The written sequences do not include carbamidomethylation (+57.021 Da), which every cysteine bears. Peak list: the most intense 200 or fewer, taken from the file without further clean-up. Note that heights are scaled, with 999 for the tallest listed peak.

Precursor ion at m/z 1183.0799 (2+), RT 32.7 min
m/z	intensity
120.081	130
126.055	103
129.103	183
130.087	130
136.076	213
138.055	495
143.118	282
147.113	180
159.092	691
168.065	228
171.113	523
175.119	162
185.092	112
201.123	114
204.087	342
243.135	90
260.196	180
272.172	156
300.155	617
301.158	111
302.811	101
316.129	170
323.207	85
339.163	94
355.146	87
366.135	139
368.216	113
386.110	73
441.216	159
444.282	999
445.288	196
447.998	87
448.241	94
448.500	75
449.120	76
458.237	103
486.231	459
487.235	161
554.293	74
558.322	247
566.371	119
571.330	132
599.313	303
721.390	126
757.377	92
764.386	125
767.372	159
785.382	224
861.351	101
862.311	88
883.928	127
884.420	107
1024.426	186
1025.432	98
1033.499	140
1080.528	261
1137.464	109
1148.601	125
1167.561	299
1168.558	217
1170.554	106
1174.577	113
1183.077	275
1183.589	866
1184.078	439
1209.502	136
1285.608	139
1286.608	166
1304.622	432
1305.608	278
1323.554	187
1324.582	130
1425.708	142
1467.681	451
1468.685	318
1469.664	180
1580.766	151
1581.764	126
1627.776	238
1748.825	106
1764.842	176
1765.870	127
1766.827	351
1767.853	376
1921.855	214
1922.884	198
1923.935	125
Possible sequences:
* GLEWIGEIYHSGSTNYNPSLK, probability 99%
Modifications: none | Molecular formula: C107H157N27O34 | Theoretical neutral mass: 2364.1386 Da | Precursor mass error: +2.8 ppm | Backbone bonds with an ion: 14 of 20 | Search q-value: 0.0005 | Protein's organism: Homo sapiens | Residues the ladder does not order: G1-L2, G6-E7, G12-N15, P18-S19
Interpreted peaks:
129.103: y1-H2O
130.087: y1-NH3
136.076: Imm-Y
143.118: a2
147.113: y1
159.092: Imm-W
171.113: b2
185.092: int(PS)
201.123: int(SL)
243.135: int(LE)
260.196: y2
300.155: b3
301.158: b3 13C
316.129: int(EW)
444.282: y4
445.288: y4 13C
458.237: a4
486.231: b4
487.235: b4 13C
558.322: y5
599.313: b5
721.390: y6
767.372: b7-H2O
785.382: b7
883.928: y16++
1033.499: y18++
1080.528: y10
1167.561: y11
1168.558: y11 13C
1183.077: prec++
1285.608: b11
1286.608: y12-H2O
1304.622: y12
1467.681: y13
1468.685: y13 13C
1580.766: y14
1581.764: y14 13C
1748.825: y16-H2O
1766.827: y16
1921.855: b17

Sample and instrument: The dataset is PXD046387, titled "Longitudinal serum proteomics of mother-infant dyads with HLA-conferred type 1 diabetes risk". The material is from Homo sapiens. Experimental condition: material: cord blood serum; clinical group: HLA-conferred type 1 diabetes risk; time: birth. Protease for the digest: trypsin. The instrument in this experiment was Q Exactive HF; ions were fragmented by HCD.